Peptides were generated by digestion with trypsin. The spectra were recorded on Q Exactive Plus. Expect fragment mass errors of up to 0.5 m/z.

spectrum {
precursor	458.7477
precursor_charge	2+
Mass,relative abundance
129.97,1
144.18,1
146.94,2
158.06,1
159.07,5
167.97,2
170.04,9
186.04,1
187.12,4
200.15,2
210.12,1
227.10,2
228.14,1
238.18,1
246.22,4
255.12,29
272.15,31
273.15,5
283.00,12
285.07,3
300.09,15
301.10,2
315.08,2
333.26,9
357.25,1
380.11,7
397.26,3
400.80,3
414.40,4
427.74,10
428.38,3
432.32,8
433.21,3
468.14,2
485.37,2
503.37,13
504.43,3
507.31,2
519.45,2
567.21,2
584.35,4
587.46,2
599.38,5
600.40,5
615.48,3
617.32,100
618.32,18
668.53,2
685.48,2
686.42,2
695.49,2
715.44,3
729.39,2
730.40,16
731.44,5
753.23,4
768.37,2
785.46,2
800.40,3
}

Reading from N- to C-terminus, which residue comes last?
That is lysine (K).

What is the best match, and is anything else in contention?
WLNAVGEK
Probability: 99%

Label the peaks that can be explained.
y6 = 617.32, a2 = 272.15, y6 13C = 618.32, y7 = 730.40, b2 = 300.09, y5 = 503.37, y3 = 333.26, y4 = 432.32, y7 13C = 731.44, y6-H2O = 599.38, b5 = 584.35, b3-NH3 = 397.26, y4 13C = 433.21, y5 13C = 504.43

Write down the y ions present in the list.
y3, y4, y5, y6 and y7.

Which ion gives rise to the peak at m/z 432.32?
m/z 432.32 is identified as y4, representing the last 4 residues (VGEK), charge 1+.

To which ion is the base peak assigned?
That's y6 at m/z 617.32, in other words the last 6 residues (NAVGEK), charge 1+.